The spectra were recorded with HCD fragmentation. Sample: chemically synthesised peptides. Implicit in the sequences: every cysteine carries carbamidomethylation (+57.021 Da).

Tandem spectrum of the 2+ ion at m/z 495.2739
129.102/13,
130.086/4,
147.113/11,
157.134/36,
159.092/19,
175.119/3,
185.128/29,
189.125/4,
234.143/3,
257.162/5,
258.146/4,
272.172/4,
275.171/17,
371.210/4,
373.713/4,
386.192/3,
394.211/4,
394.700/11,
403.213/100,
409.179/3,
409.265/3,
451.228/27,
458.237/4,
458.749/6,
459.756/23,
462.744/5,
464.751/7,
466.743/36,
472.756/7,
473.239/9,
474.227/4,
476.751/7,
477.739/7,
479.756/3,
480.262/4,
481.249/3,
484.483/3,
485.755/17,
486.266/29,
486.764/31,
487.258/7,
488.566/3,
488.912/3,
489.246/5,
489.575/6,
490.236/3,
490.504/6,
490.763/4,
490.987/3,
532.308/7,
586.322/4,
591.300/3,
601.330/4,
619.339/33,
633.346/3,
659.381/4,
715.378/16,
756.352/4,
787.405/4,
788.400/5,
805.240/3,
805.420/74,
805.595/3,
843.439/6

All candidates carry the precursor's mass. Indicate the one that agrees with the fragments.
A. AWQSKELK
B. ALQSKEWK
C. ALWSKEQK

Selected: C, ALWSKEQK.

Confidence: confident, 99%
Interpreted peaks:
y6++ 403.213
y6 805.420
a2 157.134
y5 619.339
parent-NH3++ 486.764
parent-H2O++ 486.266
b2 185.128
y7++ 459.756
immonium W 159.092
y2 275.171
b6 715.378
y1-H2O 129.102
y6-NH3++ 394.700
y1 147.113
y4 532.308
b7 843.439
y6-NH3 788.400
y2-H2O 257.162
b3 371.210
b4 458.237
y6-H2O++ 394.211
y6-H2O 787.405
y5-H2O 601.330
y1-NH3 130.086
y2-NH3 258.146